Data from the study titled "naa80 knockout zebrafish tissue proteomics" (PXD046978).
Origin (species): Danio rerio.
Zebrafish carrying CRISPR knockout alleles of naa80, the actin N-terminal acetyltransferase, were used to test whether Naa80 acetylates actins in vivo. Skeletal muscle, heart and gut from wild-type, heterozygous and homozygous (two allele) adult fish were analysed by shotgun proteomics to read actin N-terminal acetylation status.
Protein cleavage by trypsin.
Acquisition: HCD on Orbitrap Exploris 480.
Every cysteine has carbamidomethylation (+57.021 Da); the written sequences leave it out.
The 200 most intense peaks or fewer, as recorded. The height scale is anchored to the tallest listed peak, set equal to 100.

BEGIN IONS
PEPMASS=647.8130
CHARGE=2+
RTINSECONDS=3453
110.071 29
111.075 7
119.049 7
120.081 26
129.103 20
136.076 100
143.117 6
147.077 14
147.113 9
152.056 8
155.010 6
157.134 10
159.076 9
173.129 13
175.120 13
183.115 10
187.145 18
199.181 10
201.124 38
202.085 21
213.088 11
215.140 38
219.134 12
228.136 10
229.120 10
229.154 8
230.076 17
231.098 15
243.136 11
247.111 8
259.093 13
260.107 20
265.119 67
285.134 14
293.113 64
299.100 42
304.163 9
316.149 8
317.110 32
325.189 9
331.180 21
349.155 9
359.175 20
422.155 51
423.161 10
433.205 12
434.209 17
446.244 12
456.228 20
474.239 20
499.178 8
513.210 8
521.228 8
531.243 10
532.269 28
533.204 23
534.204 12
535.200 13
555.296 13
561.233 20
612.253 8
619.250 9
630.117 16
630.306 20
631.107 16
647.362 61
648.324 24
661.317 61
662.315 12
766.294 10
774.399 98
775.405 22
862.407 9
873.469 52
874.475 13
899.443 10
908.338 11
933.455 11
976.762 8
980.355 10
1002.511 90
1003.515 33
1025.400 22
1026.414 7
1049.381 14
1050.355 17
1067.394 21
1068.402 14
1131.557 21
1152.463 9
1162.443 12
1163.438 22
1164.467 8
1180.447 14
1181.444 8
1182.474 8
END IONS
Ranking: {"YEEVIEVEER": "99%"}
Chemical formula: C56H87N13O22 | Bonds covered: 9 of 9 | Protein: 5-oxoprolinase (oplah, E7F6Z6) | Protein positions: 130-139 | Order taken from the database: none
Annotated peaks: 136.076 (Imm-Y); 175.120 (y1); 201.124 (internal-EV-28); 215.140 (internal-IE-28); 229.120 (internal-EV); 231.098 (internal-EE-28); 243.136 (internal-IE); 259.093 (internal-EE); 265.119 (a2); 293.113 (b2); 304.163 (y2); 422.155 (b3); 423.161 (b3 13C); 433.205 (y3); 521.228 (b4); 532.269 (y4); 661.317 (y5); 662.315 (y5 13C); 774.399 (y6); 775.405 (y6 13C); 862.407 (b7); 873.469 (y7); 874.475 (y7 13C); 1002.511 (y8); 1003.515 (y8 13C); 1131.557 (y9)